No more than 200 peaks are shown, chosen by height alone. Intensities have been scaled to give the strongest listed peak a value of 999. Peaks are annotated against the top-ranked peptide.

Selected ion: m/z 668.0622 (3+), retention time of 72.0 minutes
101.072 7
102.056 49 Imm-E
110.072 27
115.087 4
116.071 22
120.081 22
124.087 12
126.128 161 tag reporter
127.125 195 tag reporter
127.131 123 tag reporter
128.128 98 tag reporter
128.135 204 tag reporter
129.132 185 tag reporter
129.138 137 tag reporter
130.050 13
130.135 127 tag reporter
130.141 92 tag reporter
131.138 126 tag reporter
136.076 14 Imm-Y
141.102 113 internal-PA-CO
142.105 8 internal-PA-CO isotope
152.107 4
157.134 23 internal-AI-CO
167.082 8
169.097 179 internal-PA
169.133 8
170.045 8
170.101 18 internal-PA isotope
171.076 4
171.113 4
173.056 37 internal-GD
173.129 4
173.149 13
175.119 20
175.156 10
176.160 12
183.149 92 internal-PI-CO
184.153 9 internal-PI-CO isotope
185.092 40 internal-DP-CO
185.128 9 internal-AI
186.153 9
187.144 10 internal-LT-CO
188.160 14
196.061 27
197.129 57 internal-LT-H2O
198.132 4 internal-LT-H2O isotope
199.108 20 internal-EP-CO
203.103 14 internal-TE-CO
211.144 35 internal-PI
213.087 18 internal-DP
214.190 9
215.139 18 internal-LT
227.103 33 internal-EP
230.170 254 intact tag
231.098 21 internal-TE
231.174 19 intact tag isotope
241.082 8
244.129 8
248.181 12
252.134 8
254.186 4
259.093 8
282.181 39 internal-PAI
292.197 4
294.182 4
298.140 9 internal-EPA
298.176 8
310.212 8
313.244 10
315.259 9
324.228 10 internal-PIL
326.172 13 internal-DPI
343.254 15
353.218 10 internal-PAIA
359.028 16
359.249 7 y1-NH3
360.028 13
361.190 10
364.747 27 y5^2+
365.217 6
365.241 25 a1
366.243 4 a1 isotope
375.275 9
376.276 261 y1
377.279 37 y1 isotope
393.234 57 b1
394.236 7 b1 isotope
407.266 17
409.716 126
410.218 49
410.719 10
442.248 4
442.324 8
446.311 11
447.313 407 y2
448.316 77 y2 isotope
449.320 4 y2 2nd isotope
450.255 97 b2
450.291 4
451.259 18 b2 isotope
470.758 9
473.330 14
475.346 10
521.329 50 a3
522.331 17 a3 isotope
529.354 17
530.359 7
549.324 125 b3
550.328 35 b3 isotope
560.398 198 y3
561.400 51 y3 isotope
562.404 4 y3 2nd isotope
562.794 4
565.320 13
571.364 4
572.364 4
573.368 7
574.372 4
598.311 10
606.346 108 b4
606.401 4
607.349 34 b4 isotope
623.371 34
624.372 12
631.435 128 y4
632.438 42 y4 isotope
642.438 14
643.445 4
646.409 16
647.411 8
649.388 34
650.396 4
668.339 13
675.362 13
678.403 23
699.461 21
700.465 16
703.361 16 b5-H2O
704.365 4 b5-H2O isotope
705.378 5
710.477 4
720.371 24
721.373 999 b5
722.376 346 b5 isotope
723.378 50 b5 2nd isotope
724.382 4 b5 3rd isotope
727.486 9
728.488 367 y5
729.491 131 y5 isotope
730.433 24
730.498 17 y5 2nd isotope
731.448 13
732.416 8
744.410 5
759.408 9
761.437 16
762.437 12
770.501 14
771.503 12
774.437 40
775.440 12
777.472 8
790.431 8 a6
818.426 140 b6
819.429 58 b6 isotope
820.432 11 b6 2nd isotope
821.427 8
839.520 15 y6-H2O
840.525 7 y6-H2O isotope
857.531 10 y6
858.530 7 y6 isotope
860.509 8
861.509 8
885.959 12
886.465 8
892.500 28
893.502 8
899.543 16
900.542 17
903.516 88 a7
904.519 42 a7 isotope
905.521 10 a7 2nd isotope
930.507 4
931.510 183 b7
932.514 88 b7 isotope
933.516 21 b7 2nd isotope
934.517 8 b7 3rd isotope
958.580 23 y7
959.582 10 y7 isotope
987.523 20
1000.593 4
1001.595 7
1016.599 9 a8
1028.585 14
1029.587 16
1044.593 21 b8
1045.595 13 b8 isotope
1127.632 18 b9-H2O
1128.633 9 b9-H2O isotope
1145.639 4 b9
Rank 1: [+229.1629]-YGVGDPILTEPAIAK[+229.1629] 99%
Modified residues: a TMT 6/10/11-plex tag on the N-terminus and a TMT 6/10/11-plex tag on K15
Bonds covered: 14 of 14
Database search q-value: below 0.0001
Protein: Titin (Ttn, A2ASS6)
Organism: Mus musculus
Precursor neutral mass: 2001.165 Da

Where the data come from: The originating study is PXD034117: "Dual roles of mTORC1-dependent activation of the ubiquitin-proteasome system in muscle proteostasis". The sample derives from Mus musculus. Proteomics of mouse muscle with chronic mTORC1 stimulation through muscle-specific Tsc1 deletion, with or without PKB/Akt stimulation, compared with controls. The study tests how mTORC1 drives ubiquitin-proteasome system stimulation and muscle atrophy. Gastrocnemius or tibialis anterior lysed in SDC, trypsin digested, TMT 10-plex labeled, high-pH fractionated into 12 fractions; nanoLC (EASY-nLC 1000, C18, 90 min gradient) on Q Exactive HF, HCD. Recorded for this sample: material: skeletal muscle. Proteins were proteolysed with trypsin. Measured on Q Exactive HF.